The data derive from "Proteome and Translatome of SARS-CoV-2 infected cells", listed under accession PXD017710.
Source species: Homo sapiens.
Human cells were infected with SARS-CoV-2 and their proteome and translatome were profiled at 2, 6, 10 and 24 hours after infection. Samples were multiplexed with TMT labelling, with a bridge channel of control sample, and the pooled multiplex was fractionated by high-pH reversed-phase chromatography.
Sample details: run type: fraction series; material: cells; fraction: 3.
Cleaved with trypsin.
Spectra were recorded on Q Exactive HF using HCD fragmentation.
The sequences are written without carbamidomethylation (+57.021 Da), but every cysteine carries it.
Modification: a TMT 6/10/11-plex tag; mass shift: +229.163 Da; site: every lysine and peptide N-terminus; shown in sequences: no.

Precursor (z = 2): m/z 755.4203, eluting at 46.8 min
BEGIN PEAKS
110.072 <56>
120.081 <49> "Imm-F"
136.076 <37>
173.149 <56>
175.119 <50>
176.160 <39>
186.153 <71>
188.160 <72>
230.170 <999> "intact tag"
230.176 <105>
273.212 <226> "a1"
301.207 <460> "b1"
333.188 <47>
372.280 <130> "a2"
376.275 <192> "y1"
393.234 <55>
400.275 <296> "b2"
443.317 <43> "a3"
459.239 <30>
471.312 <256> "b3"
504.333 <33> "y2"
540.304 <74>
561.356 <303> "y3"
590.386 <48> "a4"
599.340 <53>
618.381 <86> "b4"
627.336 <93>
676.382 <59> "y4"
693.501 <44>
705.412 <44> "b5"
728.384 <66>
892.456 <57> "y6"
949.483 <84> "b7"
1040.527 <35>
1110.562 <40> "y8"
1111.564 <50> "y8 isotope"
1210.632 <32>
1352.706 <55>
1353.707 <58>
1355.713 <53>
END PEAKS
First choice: AVAFSEDGQK (99%)
Mods: only the fixed ones; Chemical formula: C61[13C]8H110N14[15N]2O21; Precursor mass error: +1.3 ppm; Share of listed intensity explained: 75%; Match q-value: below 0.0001; Protein's organism: Homo sapiens